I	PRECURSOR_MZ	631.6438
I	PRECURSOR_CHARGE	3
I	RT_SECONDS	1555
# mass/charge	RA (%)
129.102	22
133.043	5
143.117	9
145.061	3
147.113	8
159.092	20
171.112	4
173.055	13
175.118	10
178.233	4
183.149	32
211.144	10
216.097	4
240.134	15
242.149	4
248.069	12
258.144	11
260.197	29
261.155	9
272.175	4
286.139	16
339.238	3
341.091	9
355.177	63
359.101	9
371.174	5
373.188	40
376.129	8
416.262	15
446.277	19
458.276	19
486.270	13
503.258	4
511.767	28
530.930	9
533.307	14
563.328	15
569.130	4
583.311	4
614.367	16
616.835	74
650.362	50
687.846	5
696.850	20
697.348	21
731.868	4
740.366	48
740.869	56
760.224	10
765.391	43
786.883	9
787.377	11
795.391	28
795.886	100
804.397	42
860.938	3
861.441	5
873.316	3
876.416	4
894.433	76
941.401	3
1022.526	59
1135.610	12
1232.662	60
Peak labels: 894.43: y_7, 616.84: y_10++, 1232.66: y_10, 1022.53: y_8, 740.87: y_12++ iso1, 650.36: y_5, 740.37: y_12++, 765.39: y_6, 804.40: y_13++, 183.15: internal PI-CO, 795.39: y_13-H2O++, 511.77: y_8++, 697.35: y_11++ iso1, 696.85: y_11++, 286.14: b_3, 416.26: y_3, 563.33: y_4, 173.06: b_2, 1135.61: y_9, 248.07: internal SC(cam), 258.14: a_3, 175.12: y_1, 211.14: internal PI, 143.12: internal GL-CO, 376.13: internal QSC(cam), 133.04: immonium C(cam), 371.17: internal C(cam)PI, 861.44: y_14++ iso1, 687.85: y_11-H2O++, 216.10: internal QS, 171.11: internal GL, 503.26: y_8-NH3++, 876.42: y_7-H2O, 242.15: internal LQ, 583.31: internal PIKED, 860.94: y_14++, 339.24: internal PIK, 145.06: a_2
Top hit: N(deam)GLQSC(cam)PIKEDSFLQR, 95%
PTMs: deamidation on N1 and carbamidomethylation on C6; Chemical formula: C80H129N23O28S; Calculated monoisotopic mass: 1891.9098 Da; Precursor error: -0.1 ppm; Explained intensity: 64%; Cleavages seen: 13 of 15; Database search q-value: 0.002; Measured neutral mass: 1891.910 Da

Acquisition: Taxonomy: Homo sapiens. The sample: material: EGFR immunoprecipitate from colorectal cancer cells (in-gel digest); extract: EGFR immunoprecipitation, ~170 kDa gel band. Digestion was done with trypsin. The instrument was Orbitrap Fusion, and the fragmentation method was HCD.